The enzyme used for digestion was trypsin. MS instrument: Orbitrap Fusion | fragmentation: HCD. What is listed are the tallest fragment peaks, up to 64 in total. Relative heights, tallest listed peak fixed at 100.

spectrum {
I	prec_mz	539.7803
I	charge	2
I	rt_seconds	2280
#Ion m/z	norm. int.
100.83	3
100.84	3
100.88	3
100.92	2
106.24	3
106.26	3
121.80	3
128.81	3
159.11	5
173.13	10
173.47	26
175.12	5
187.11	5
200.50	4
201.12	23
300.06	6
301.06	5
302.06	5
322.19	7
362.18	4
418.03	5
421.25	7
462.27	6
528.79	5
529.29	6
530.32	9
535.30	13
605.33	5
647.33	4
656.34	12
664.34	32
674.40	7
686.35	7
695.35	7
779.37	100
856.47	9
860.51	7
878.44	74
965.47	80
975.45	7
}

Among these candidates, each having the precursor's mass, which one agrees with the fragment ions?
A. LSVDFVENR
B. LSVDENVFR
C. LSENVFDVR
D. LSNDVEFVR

Answer: B (LSVDENVFR). The counts of b and y ions that match are 6 for A, 9 for B, 4 for C and 5 for D.

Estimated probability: 0.99
Peak identities: 159.11 (internal SV-CO), 173.13 (a2), 175.12 (y1), 187.11 (internal SV), 201.12 (b2), 322.19 (y2), 421.25 (y3), 535.30 (y4), 664.34 (y5), 779.37 (y6), 878.44 (y7), 965.47 (y8)